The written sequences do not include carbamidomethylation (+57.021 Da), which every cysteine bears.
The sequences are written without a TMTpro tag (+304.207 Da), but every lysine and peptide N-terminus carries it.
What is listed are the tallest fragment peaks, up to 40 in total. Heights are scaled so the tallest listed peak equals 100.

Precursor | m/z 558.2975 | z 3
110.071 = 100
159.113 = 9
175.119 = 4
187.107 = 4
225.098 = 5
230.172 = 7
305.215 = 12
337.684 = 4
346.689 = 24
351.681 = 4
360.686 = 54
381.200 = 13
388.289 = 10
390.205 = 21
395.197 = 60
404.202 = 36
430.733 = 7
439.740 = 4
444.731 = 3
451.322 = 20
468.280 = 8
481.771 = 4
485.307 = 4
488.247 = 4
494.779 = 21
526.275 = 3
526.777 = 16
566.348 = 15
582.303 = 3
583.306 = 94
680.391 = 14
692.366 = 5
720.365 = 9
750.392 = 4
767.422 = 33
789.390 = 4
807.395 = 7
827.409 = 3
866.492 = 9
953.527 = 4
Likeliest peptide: YDHSVSNDK, probability 99%
Mods: only the fixed ones
Mass error: -0.4 ppm
Intensity explained: 78%
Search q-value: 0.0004
From protein: Cyclic AMP-dependent transcription factor ATF-6 alpha (ATF6, P18850)
Position in protein: 441-449
Order taken from the database: none
Ions assigned: y1 = 451.32, y2 = 566.35, y3 = 680.39, y4 = 767.42, y5 = 866.49, y6 = 953.53, b1 = 468.28, b2 = 583.31, b3 = 720.37, b3^2 = 360.69, b4 = 807.40, b4^2 = 404.20, y4-NH3 = 750.39, b3-H2O^2 = 351.68, b4-H2O = 789.39, b4-H2O^2 = 395.20, b5-H2O^2 = 444.73, b6-H2O^2 = 488.25, a3 = 692.37, int. SV-CO = 159.11, int. SV = 187.11, int. HS = 225.10, immonium H = 110.07, tag ion = 305.22

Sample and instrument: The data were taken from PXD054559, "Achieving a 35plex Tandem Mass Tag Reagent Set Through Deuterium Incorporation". Sample from Homo sapiens. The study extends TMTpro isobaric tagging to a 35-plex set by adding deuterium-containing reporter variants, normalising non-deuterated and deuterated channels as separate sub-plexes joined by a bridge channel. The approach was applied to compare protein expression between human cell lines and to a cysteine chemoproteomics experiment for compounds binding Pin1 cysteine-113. The sample was digested using trypsin. The experiment used HCD for fragmentation.